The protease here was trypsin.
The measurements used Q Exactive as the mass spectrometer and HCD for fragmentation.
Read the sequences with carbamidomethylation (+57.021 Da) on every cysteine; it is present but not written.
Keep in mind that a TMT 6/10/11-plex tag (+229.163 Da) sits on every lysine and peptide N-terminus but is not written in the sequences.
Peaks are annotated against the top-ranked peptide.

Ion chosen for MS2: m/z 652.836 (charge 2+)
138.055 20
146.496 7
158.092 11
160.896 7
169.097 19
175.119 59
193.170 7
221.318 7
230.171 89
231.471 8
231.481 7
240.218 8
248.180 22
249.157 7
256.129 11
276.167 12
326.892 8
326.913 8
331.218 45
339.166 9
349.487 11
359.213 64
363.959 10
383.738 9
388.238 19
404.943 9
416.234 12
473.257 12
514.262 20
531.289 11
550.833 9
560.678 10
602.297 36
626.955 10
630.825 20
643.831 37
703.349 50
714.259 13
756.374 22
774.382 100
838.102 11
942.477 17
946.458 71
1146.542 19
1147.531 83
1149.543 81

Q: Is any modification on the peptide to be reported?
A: Yes, record deamidation on Q4.

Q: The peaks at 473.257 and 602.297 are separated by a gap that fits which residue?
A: The step is 129.040; glutamine (Q) with deamidation has residue mass 129.043 and matches it.

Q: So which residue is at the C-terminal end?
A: Residue: arginine (R).

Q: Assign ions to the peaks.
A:
  175.119 y1 +R
  276.167 y2 +T
  531.289 y5 +PAS
  946.458 y10
  359.213 b1 +E
  416.234 b2 +G
  473.257 b3 +G
  602.297 b4 +Q(deam)
  703.349 b5 +T
  774.382 b6 +A
  942.477 b8 +PA
  158.092 y1-NH3
  514.262 y5-NH3
  756.374 b6-H2O
  331.218 a1
  388.238 a2
  643.831 prec-H2O(2+)
  169.097 int AP
  256.129 int PAS
  230.171 intact tag

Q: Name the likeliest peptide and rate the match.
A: EGGQ(deam)TAPASTR
Conf.: 99%

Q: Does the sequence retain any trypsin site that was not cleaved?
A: Zero.

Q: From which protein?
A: Gelsolin (GSN, P06396), residues 554 to 564; number of other genes with the same peptide: 1.

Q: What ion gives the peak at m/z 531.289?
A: It is y5 at m/z 531.289: the last 5 residues (PASTR), charge 1+.

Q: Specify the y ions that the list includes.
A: y1, y2, y5 and y10.